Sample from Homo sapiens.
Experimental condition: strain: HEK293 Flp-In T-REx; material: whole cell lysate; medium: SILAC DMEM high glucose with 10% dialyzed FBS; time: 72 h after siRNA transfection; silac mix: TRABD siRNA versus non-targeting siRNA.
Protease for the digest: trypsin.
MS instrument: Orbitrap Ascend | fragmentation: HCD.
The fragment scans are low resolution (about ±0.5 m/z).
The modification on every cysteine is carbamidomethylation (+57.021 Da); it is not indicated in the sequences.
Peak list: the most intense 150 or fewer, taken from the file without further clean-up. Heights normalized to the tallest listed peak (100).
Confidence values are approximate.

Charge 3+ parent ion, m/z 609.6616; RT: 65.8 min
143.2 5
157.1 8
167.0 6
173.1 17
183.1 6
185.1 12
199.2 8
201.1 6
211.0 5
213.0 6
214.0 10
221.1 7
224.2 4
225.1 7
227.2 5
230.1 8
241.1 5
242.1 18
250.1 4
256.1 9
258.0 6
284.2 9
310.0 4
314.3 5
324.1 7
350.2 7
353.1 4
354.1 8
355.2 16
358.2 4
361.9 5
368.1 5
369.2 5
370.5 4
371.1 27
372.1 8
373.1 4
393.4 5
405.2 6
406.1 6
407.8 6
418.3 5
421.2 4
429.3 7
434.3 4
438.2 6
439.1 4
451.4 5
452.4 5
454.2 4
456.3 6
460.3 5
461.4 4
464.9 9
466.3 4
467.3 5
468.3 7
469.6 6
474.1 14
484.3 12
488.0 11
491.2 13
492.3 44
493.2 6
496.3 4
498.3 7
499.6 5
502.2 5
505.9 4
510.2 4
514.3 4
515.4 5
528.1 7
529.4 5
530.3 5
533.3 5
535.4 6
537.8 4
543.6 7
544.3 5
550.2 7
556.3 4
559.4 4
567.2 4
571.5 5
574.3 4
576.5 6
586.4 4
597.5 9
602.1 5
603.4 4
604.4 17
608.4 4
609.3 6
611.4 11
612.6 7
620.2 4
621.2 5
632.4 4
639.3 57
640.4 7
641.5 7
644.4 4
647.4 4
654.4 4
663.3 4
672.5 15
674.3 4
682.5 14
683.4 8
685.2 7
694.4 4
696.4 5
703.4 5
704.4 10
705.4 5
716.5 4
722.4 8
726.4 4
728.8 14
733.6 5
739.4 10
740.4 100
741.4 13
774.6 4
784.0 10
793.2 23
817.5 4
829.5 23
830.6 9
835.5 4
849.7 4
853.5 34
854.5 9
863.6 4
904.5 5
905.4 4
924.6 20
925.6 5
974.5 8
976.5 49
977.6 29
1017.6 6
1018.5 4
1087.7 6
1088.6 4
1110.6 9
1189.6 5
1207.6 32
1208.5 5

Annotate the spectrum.
m/z 185.1: y1
m/z 230.1: a2
m/z 242.1: y2
m/z 258.0: b2
m/z 371.1: b3
m/z 372.1: b3 isotope
m/z 405.2: y3
m/z 466.3: b4-H2O
m/z 484.3: b4
m/z 488.0: b8^2
m/z 492.3: y4
m/z 493.2: y4 isotope
m/z 604.4: y10^2
m/z 639.3: y5
m/z 640.4: y5 isotope
m/z 672.5: y11^2
m/z 722.4: y6-H2O
m/z 728.8: y12^2
m/z 740.4: y6
m/z 741.4: y6 isotope
m/z 853.5: y7
m/z 854.5: y7 isotope
m/z 924.6: y8
m/z 925.6: y8 isotope
m/z 974.5: b8
m/z 1087.7: b9
m/z 1088.6: b9 isotope
m/z 1110.6: y9
m/z 1207.6: y10
m/z 1208.5: y10 isotope

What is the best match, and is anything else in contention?
- CPLLK[Label:13C(6)15N(2)]PWALTFSYGR[Label:13C(6)15N(4)] (high, 99%)

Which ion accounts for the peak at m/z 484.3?
It is b4 at m/z 484.3: the first 4 residues (CPLL), charge 1+.

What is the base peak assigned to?
m/z 740.4 = y6; the last 6 residues (TFSYGR), charge 1+.

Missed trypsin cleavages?
It has none.